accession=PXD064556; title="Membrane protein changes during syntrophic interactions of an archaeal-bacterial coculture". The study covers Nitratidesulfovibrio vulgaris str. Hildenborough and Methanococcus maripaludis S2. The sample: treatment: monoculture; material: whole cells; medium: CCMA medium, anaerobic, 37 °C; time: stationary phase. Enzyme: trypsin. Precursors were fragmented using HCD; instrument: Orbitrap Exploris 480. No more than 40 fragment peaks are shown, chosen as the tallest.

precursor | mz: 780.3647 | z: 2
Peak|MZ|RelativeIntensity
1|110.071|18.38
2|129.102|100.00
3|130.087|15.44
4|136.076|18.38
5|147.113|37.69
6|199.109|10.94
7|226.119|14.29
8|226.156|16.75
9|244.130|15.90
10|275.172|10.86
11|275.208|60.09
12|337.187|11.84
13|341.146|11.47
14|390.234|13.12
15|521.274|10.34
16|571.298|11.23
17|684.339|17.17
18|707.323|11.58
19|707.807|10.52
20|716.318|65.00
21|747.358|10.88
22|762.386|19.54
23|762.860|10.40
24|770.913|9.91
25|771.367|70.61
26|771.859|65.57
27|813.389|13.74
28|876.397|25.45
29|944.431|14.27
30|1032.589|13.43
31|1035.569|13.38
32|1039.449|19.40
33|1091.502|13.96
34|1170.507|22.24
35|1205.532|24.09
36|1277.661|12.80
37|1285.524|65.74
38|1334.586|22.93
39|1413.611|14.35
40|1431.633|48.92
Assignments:
y1-H2O 129.102
y1-NH3 130.087
immonium Y 136.076
y1 147.113
b2 226.156
internal DK 244.130
y2 275.208
b3-H2O 337.187
internal PEN 341.146
y3 390.234
y4 521.274
y5 684.339
b11^2 707.323
y11-NH3^2 707.807
y11^2 716.318
b6 747.358
parent-H2O^2 771.367
parent-NH3^2 771.859
y6 813.389
b7 876.397
y7 944.431
b8 1039.449
y8 1091.502
b9 1170.507
y9 1205.532
b10 1285.524
y10 1334.586
b11 1413.611
y11 1431.633
Proposed sequence: KPENFMEYMDKK [99%]
Chemical formula: C69H106N16O21S2 | Theoretical neutral mass: 1558.7160 Da | Precursor error: -0.7 ppm | Share of listed intensity explained: 85% | Source protein: Type 2 DNA topoisomerase 6 subunit B (top6B, Q6LYK2) | Protein positions: 374-385 | Protein's organism: Methanococcus maripaludis | Precursor neutral mass: 1558.715 Da | Order not shown by the fragments: none